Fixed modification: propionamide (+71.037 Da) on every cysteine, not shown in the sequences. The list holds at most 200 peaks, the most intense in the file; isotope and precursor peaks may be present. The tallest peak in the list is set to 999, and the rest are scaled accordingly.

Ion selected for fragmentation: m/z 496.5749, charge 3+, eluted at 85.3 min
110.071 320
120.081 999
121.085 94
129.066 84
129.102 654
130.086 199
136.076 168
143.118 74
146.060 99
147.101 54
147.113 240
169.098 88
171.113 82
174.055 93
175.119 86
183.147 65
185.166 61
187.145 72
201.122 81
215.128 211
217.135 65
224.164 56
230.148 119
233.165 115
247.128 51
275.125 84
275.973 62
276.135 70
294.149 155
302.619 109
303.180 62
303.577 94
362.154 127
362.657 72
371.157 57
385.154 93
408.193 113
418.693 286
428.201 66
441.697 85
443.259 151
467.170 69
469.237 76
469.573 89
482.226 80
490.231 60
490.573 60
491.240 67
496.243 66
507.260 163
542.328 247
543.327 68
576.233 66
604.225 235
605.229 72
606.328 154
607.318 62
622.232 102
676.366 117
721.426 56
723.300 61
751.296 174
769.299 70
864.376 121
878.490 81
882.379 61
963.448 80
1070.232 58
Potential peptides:
  EW[Dioxidation]HHFLVVNM[Oxidation]K: fairly high, 85%
  anything else: very low, 15%
PTMs: dioxidation on W2 and oxidation on M10; Cleavages seen: 7 of 10; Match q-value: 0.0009; Stretches of unproven order: E1-H4
Peak identities:
110.071 imm H
120.081 imm F
121.085 imm F 13C
129.102 y1-H2O
130.086 y1-NH3
147.113 y1
230.148 y2-CH4SO
247.128 HH-CO internal
275.125 HH internal
276.135 y2-H2O
294.149 y2
302.619 b4-H2O 2+
385.154 b5 2+
408.193 y3
441.697 b6 2+
443.259 y4-CH4SO
467.170 b3-H2O
482.226 b7-H2O 2+
490.231 y4-NH3
490.573 precursor-H2O 3+
491.240 b7 2+
507.260 y4
542.328 y5-CH4SO
543.327 y5-CH4SO 13C
604.225 b4-H2O
605.229 b4-H2O 13C
606.328 y5
622.232 b4
751.296 b5-H2O
769.299 b5
864.376 b6-H2O
882.379 b6
963.448 b7-H2O

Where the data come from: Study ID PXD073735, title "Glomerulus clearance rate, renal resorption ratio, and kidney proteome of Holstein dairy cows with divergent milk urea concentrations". The sample derives from Bos taurus. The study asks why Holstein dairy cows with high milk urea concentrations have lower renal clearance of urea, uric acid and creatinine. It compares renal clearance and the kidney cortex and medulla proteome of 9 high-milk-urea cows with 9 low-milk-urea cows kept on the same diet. Recorded for this sample: strain: German Holstein; material: kidney cortex and medulla; medium: total mixed ration, 15% crude protein. Proteins were cut into peptides with trypsin. What were the spectra measured on? Q Exactive HF.